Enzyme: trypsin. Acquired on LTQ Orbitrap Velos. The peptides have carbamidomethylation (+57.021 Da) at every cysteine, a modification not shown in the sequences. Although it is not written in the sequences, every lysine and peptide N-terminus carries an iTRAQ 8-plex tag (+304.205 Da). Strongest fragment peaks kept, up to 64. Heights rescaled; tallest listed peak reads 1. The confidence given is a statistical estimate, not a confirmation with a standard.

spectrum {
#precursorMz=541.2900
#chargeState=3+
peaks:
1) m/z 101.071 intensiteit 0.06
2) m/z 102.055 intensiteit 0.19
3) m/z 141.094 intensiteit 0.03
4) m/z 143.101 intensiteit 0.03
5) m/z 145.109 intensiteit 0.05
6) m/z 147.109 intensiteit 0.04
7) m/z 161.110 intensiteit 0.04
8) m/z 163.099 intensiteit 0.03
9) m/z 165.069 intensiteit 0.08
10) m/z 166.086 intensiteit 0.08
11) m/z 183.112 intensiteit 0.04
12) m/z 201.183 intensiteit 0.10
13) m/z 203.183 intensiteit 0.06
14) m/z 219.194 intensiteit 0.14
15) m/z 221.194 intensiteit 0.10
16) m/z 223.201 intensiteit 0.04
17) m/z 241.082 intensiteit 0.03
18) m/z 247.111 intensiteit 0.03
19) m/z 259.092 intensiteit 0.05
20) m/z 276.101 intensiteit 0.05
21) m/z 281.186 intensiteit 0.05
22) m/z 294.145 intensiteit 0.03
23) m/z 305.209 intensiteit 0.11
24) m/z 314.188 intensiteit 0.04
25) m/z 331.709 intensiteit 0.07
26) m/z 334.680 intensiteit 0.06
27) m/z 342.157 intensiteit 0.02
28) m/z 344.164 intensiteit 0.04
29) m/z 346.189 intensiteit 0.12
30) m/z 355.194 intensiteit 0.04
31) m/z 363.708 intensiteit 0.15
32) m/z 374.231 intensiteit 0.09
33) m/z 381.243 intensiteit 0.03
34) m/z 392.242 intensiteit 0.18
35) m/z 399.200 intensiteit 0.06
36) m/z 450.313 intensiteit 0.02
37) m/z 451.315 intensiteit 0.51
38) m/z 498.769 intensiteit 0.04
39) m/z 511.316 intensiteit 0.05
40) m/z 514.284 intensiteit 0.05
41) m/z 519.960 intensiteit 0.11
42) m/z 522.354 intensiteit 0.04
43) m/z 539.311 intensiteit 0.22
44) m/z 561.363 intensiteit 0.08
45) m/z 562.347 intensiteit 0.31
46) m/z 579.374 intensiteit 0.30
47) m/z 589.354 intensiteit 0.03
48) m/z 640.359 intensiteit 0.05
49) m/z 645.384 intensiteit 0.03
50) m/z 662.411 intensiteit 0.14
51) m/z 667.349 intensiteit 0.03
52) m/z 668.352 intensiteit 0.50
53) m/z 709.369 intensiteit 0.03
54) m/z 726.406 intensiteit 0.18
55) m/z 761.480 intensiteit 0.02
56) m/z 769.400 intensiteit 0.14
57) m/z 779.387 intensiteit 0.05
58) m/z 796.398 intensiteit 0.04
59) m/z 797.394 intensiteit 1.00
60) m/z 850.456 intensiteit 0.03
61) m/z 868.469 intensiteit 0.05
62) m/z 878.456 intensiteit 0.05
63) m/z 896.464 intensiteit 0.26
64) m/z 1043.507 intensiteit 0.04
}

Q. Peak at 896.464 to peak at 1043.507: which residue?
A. For a gap of 147.043, the match is methionine (M) with oxidation, with residue mass 147.035.

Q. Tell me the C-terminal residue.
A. K, lysine.

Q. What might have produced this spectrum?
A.
* SFEEVM[Oxidation]QK, fairly confident

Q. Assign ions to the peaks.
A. 797.394 is b4+ | 451.315 is y1+ | 668.352 is b3+ | 562.347 is y2-NH3+ | 579.374 is y2+ | 896.464 is b5+ | 539.311 is b2+ | 102.055 is immonium E | 726.406 is y3+ | 392.242 is b1+ | 363.708 is y3++ | 769.400 is a4+ | 662.411 is y3-CH4SO+ | 305.209 is tag ion | 519.960 is parent-CH4SO+++ | 561.363 is y2-H2O+ | 331.709 is y3-CH4SO++ | 101.071 is immonium Q | 276.101 is internal-M[Oxidation]Q | 868.469 is a5+ | 259.092 is internal-EE | 640.359 is a3+ | 779.387 is b4-H2O+ | 511.316 is a2+ | 878.456 is b5-H2O+ | 1043.507 is b6+ | 355.194 is y3-NH3++ | 241.082 is internal-EE-H2O | 247.111 is internal-VM[Oxidation] | 761.480 is y4-CH4SO+